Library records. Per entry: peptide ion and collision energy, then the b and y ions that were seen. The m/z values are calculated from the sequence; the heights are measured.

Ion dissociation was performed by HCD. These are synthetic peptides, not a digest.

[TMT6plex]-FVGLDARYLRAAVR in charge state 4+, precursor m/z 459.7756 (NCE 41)
175.119 22 y1
274.187 4 y2
286.685 1 y5²⁺
335.542 2 y8³⁺
343.227 3 y6²⁺
345.224 10 y3
359.221 100 y9³⁺
377.239 30 b1
416.262 16 y4
424.759 18 y7²⁺
474.280 1 b10³⁺
476.307 13 b2
487.288 4 y13³⁺
494.793 9 b7²⁺
533.328 29 b3
538.328 4 y9²⁺
576.324 1 b8²⁺
646.413 4 b4
652.383 2 y11²⁺
680.894 2 y12²⁺
730.428 2 y13²⁺
761.440 24 b5
831.488 4 b13²⁺
832.477 2 b6

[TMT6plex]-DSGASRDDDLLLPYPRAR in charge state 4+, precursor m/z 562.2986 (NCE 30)
175.119 10 y1
250.159 6 y4²⁺
345.197 9 b1
380.217 55 y6²⁺
402.214 6 b6²⁺
436.759 13 y7²⁺
459.728 12 b7²⁺
489.251 6 b3
493.301 10 y8²⁺
499.310 19 y4
517.241 42 b8²⁺
549.843 80 y9²⁺
560.288 14 b4
574.755 90 b9²⁺
607.356 30 y10²⁺
631.297 71 b10²⁺
634.666 25 y17³⁺
662.373 4 y5
664.870 9 y11²⁺
667.680 5 b16³⁺
687.839 100 b11²⁺
691.359 8 b17³⁺
722.383 17 y12²⁺
744.381 50 b12²⁺
759.426 36 y6

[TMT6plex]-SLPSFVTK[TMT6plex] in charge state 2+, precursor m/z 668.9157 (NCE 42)
317.202 100 b1
376.276 29 y1
430.286 40 b2
477.323 30 y2
527.339 2 b3
576.392 11 y3
614.371 7 b4
723.460 5 y4
761.440 6 b5
810.492 4 y5
860.508 3 b6
907.545 14 y6

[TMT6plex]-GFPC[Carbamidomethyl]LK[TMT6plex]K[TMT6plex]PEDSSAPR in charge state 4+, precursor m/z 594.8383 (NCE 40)
175.119 29 y1
272.172 16 y2
287.192 25 b1
343.209 5 y3
430.241 5 y4
434.260 47 b2
506.986 16 b7³⁺
517.273 100 y5
524.975 1 y10³⁺
531.313 2 b3
562.670 2 y11³⁺
581.346 13 b6²⁺
582.351 10 b9³⁺
608.330 10 y9²⁺
620.693 43 b10³⁺
632.300 21 y6
648.364 30 y13³⁺
649.704 9 b11³⁺
678.715 20 b12³⁺
691.344 12 b4
697.387 5 y14³⁺
702.394 10 b13³⁺
734.745 12 b14³⁺
761.342 7 y7
786.959 7 y10²⁺
804.428 9 b5
843.501 4 y11²⁺
858.395 65 y8
923.516 3 y12²⁺
972.043 9 y13²⁺
1017.568 3 b12²⁺
1215.653 5 y9

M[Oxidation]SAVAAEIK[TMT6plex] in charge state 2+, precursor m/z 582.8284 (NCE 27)
235.075 49 b2
306.112 40 b3
376.276 56 y1
405.180 37 b4
476.217 15 b5
489.360 41 y2
618.402 47 y3
676.297 8 b7
689.440 60 y4
760.477 100 y5
859.545 35 y6
930.582 8 y7

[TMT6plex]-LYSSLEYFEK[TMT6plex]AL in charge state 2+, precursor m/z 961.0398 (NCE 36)
343.254 100 b1
506.318 47 b2
560.397 44 y3
593.350 28 b3
680.382 33 b4
689.440 24 y4
793.466 21 b5
836.508 21 y5
859.974 21 b10²⁺
895.492 12 b11²⁺
922.508 46 b6
999.571 21 y6
1085.572 23 b7
1128.614 12 y7
1232.640 10 b8
1241.698 5 y8
1328.730 5 y9
1361.683 11 b9
1415.762 8 y10
1578.825 9 y11

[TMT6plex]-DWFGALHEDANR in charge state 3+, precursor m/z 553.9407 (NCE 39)
175.119 26 y1
289.162 4 y2
345.197 33 b1
360.199 66 y3
371.167 80 y6²⁺
427.709 6 y7²⁺
463.228 2 y8²⁺
475.226 45 y4
491.739 2 y9²⁺
528.777 5 b7²⁺
531.276 31 b2
565.273 2 y10²⁺
593.298 3 b8²⁺
604.269 97 y5
650.812 9 b9²⁺
678.345 19 b3
686.330 1 b10²⁺
735.366 88 b4
741.327 59 y6
743.352 2 b11²⁺
806.403 100 b5
854.411 9 y7
919.488 32 b6
925.449 2 y8
982.470 9 y9
1129.538 2 y10

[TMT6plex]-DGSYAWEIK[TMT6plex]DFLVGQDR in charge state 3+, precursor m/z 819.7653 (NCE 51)
175.119 100 y1
290.146 8 y2
345.197 49 b1
402.219 28 b2
418.204 4 y3
475.226 16 y4
489.251 88 b3
574.294 11 y5
652.314 75 b4
687.378 6 y6
723.351 66 b5
812.425 5 b10²⁺
834.447 28 y7
909.430 16 b6
949.474 4 y8
1038.473 17 b7
1151.557 2 b8

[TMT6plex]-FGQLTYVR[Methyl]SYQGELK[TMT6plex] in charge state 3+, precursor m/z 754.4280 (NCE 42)
376.276 87 y1
377.239 43 b1
434.260 31 b2
489.360 60 y2
562.319 72 b3
618.402 14 y3
661.885 9 y9²⁺
675.424 100 y4
743.417 9 y10²⁺
776.450 63 b5
803.482 25 y5
822.441 6 b12²⁺
850.483 9 y12²⁺
886.962 12 b13²⁺
939.514 39 b6
943.023 16 y14²⁺
966.546 19 y6
1038.582 25 b7
1053.578 83 y7

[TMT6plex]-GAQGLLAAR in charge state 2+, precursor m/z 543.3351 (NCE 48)
175.119 92 y1
246.156 11 y2
287.192 21 b1
317.193 10 y3
358.229 23 b2
400.243 2 y8²⁺
430.277 7 y4
486.287 26 b3
543.309 100 b4
600.383 6 y6
656.393 50 b5
728.441 2 y7
769.477 11 b6
799.478 2 y8
840.514 2 b7

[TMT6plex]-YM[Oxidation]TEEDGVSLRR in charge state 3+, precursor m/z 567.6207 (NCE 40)
175.119 44 y1
222.656 2 y3²⁺
266.172 5 y4²⁺
315.706 3 y5²⁺
331.220 2 y2
344.217 100 y6²⁺
393.234 20 b1
401.730 24 y7²⁺
444.304 2 y3
466.251 7 y8²⁺
530.773 8 y9²⁺
531.336 15 y4
540.269 8 b2
581.297 2 y10²⁺
641.317 4 b3
687.426 10 y6
770.359 3 b4
802.453 4 y7
899.402 1 b5
931.496 2 y8
1014.429 1 b6
1071.450 1 b7

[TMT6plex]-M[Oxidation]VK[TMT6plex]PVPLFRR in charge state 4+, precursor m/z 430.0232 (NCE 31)
166.114 2 y2²⁺
175.119 64 y1
239.648 7 y3²⁺
331.220 7 y2
344.716 65 y5²⁺
377.206 18 b1
417.270 100 b3²⁺
442.777 26 y7²⁺
447.629 23 y9³⁺
465.796 2 b4²⁺
476.274 3 b2
478.288 30 y3
514.991 11 b9³⁺
515.330 61 b5²⁺
591.373 17 y4
620.399 6 b7²⁺
621.406 3 y8²⁺
670.940 11 y9²⁺
688.425 66 y5
693.933 3 b8²⁺
787.494 2 y6
884.547 9 y7

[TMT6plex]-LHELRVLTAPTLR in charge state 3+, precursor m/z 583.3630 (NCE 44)
175.119 100 y1
240.660 16 b2²⁺
243.655 4 y4²⁺
288.203 8 y2
305.182 30 b3²⁺
343.254 39 b1
361.724 7 b4²⁺
389.251 3 y3
439.774 16 b5²⁺
480.313 31 b2
486.303 18 y4
489.308 3 b6²⁺
513.825 2 y9²⁺
545.850 5 b7²⁺
557.341 11 y5
570.367 27 y10²⁺
596.374 15 b8²⁺
609.356 21 b3
631.893 16 b9²⁺
634.888 2 y11²⁺
658.388 18 y6
680.419 3 b10²⁺
703.417 6 y12²⁺
722.440 8 b4
730.943 4 b11²⁺
771.472 13 y7
787.485 4 b12²⁺
870.541 12 y8